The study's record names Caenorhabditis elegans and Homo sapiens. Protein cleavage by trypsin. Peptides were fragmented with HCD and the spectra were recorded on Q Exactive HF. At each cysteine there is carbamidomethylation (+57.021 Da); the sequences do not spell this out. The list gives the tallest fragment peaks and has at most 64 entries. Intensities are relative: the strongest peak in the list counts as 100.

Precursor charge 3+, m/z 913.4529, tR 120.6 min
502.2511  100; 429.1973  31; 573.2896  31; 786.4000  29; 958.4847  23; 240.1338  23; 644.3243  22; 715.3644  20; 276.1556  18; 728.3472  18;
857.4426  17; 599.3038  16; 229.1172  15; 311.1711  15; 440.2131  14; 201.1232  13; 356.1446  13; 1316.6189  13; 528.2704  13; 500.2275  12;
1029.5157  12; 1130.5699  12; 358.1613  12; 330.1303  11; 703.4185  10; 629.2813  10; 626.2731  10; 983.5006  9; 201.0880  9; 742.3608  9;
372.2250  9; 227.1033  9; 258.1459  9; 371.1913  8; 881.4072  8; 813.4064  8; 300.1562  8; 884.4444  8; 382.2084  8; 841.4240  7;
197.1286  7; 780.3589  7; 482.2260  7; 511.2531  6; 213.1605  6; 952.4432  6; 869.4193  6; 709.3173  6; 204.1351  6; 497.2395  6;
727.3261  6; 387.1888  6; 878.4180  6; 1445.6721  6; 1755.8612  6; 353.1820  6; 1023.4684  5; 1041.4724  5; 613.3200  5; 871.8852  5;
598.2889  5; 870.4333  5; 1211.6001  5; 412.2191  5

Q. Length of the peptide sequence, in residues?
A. The peptide has 29 residues.

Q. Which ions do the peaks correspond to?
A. 276.16: y2, 502.25: y4, 573.29: y5, 644.32: y6, 715.36: y7, 786.40: y8, 857.44: y9, 958.48: y10, 1029.52: y11, 1130.57: y12, 1316.62: y14, 1445.67: y15, 1755.86: y19, 878.42: y19++, 229.12: b2, 358.16: b3, 429.20: b4, 528.27: b5, 599.30: b6, 728.35: b7, 841.42: b8, 983.50: b10, 258.15: y2-H2O, 387.19: y3-H2O, 869.42: y19-H2O++, 201.12: a2, 201.09: int(EA), 227.10: int(PE), 240.13: int(AAP), 300.16: int(EAV), 311.17: int(AAPA), 330.13: int(EEA), 356.14: int(PEE), 371.19: int(EAVA), 440.21: int(PAAAE), 497.24: int(PAAAEG)

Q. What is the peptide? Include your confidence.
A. VEEAVAEIAAPAAAEGETATAAAAAPEEK
Confidence in the match: confident, 99%

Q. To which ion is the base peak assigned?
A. mz=502.2511; ion=y4; description=the last 4 residues (PEEK), charge 1+